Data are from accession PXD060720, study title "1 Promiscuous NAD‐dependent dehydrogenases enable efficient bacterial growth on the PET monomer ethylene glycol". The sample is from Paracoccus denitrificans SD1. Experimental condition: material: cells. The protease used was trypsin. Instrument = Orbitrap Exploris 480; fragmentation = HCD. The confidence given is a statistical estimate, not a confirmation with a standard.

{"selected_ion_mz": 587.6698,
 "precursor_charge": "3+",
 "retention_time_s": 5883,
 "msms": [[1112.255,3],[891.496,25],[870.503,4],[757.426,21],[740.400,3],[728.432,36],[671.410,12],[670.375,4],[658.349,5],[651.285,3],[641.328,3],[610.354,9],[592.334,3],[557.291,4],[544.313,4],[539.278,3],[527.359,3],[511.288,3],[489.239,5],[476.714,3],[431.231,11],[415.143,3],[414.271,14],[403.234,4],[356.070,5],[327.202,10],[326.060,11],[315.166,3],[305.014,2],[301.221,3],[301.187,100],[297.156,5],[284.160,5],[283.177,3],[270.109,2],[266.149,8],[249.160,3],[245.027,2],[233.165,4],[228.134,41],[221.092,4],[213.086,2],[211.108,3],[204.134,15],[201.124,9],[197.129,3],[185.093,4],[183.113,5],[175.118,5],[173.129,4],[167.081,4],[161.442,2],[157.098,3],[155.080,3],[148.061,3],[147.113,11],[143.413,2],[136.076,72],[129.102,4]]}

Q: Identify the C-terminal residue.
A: Lysine, K.

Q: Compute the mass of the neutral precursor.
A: By the relation M = (m/z − 1.00728) × 3, M is 1759.988 Da.

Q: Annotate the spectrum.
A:
y1-H2O: 129.102
imm. Y: 136.076
y1: 147.113
int(PG): 155.080
int(PS-CO): 157.098
int(PS-H2O): 167.081
int(SI-CO): 173.129
int(SI-H2O): 183.113
int(PS): 185.093
int(VP): 197.129
int(SI): 201.124
y2: 204.134
b2-NH3: 211.108
int(YG): 221.092
b2: 228.134
y3-H2O: 283.177
y3-NH3: 284.160
y3: 301.187
int(GGSI): 315.166
b3: 327.202
y4: 414.271
int(PSVF): 431.231
b5: 511.288
y5: 527.359
int(PSVFI): 544.313
b6: 610.354
y7: 671.410
y8: 728.432
b7-NH3: 740.400
b7: 757.426
b8: 870.503
y9: 891.496

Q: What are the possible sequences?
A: LNVPSVFIYGGSILPGK, probability 99%

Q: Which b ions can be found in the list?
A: b2, b3, b5, b6, b7 and b8.

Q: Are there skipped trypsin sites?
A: None.

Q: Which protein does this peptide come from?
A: Dihydroxy-acid dehydratase (ilvD, A1B3I2), residues 143 to 159.

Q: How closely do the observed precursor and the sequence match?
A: The calculated m/z is 587.6697, so the error is +0.2 ppm.